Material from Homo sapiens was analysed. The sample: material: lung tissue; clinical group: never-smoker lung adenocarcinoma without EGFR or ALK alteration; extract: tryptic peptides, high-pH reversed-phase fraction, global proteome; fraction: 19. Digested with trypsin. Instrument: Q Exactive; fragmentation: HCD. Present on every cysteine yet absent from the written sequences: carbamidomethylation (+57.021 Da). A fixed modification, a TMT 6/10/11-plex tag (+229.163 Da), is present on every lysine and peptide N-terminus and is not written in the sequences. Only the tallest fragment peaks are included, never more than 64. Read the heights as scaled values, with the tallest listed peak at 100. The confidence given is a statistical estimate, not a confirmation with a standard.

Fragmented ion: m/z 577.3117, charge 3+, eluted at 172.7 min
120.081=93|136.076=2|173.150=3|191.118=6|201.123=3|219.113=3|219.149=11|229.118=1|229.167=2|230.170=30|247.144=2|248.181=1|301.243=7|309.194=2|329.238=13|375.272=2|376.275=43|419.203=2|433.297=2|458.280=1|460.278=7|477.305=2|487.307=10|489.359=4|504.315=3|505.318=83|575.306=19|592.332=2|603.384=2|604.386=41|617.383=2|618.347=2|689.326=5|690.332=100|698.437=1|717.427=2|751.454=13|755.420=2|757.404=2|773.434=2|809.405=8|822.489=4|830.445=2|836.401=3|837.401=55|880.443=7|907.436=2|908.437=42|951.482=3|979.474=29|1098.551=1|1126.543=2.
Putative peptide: VMDDFAAFVEK, very strong
PTMs: only the fixed ones
Error: -1.7 ppm
Share of listed intensity explained: 92%
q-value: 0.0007
Precursor neutral mass: 1728.913 Da
Cleavage: one end was not made by the enzyme
Stretches of unproven order: none
Interpreted peaks:
120.081=93 imm F|136.076=2 ?|173.150=3 ?|191.118=6 int(FA-CO)|201.123=3 int(VE-CO)|219.113=3 int(FA)|219.149=11 int(FV-CO)|229.118=1 int(VE)|229.167=2 ?|230.170=30 intact tag|247.144=2 int(FV)|248.181=1 ?|301.243=7 a1|309.194=2 ?|329.238=13 b1|375.272=2 ?|376.275=43 y1|419.203=2 ?|433.297=2 ?|458.280=1 ?|460.278=7 b2|477.305=2 ?|487.307=10 y2-H2O|489.359=4 ?|504.315=3 ?|505.318=83 y2|575.306=19 b3|592.332=2 ?|603.384=2 ?|604.386=41 y3|617.383=2 ?|618.347=2 ?|689.326=5 ?|690.332=100 b4|698.437=1 ?|717.427=2 ?|751.454=13 y4|755.420=2 ?|757.404=2 ?|773.434=2 ?|809.405=8 a5|822.489=4 y5|830.445=2 ?|836.401=3 ?|837.401=55 b5|880.443=7 a6|907.436=2 ?|908.437=42 b6|951.482=3 a7|979.474=29 b7|1098.551=1 a8|1126.543=2 b8.